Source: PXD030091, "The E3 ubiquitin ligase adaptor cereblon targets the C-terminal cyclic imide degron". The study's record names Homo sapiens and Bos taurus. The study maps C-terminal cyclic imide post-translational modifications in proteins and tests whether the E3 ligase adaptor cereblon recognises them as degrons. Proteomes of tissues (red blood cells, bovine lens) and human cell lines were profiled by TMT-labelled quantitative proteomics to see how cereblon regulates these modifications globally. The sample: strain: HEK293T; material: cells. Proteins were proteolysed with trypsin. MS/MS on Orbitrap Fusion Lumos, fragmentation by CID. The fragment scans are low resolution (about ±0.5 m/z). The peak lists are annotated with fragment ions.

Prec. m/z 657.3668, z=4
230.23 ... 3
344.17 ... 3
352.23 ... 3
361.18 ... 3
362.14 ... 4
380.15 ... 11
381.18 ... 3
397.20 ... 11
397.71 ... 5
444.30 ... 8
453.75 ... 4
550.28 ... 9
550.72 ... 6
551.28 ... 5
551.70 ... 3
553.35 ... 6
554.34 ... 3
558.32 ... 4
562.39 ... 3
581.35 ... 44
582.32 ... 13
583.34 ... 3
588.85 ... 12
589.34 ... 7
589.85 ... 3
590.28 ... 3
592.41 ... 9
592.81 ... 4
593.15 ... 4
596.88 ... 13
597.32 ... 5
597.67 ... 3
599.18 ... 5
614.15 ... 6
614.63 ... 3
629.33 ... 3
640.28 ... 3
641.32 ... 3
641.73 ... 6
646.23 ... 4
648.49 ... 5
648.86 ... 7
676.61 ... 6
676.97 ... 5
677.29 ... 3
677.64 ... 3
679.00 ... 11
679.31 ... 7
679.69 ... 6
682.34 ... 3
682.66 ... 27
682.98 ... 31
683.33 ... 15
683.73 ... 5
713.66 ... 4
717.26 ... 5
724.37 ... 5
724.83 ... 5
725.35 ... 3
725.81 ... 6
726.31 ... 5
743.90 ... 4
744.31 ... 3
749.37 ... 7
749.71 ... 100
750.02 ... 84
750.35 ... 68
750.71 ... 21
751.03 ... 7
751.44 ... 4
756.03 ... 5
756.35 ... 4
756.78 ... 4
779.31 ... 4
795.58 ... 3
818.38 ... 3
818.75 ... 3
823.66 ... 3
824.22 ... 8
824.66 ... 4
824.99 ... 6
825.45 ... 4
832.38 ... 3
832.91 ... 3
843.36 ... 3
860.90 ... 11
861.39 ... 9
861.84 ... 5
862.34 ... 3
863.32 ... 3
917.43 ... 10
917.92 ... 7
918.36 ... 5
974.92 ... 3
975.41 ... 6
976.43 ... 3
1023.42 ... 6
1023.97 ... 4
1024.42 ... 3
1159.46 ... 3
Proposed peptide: no reliable match